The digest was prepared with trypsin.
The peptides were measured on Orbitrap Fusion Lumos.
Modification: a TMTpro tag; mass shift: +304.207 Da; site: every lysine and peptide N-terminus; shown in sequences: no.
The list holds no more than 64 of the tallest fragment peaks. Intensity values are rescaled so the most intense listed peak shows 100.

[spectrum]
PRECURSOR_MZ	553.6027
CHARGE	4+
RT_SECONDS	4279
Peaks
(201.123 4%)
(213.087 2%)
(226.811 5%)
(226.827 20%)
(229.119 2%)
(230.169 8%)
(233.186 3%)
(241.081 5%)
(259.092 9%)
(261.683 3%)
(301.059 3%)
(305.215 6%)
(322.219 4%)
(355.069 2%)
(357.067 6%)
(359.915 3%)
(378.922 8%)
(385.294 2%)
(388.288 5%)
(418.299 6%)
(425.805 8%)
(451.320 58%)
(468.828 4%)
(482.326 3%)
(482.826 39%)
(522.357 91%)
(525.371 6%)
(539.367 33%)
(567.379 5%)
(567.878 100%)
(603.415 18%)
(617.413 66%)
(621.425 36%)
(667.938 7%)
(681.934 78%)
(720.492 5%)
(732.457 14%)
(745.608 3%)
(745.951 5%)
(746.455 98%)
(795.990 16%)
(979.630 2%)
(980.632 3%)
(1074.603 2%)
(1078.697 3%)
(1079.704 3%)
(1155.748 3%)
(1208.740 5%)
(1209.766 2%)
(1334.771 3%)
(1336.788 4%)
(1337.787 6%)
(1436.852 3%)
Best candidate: LKNLGVEEVVAK
Assignment confidence: high
Alternative assignments: none found
Modifications: only the fixed ones
Formula: C82[13C]21H178N18[15N]6O27
Monoisotopic mass: 2210.3820 Da
Error: -0.1 ppm
Cleavages seen: 11 of 11
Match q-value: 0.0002
Ions assigned: 567.878: b5++, 746.455: b8++, 522.357: y2, 681.934: b7++, 617.413: b6++, 451.320: y1, 482.826: b3++, 621.425: y3, 539.367: b4++, 603.415: y3-H2O, 795.990: b9++, 259.092: int(EE), 425.805: b2++, 305.215: cleaved tag, 418.299: b1, 241.081: int(EE-H2O), 720.492: y4, 201.123: int(VE-CO), 261.683: y2++, 229.119: int(VE)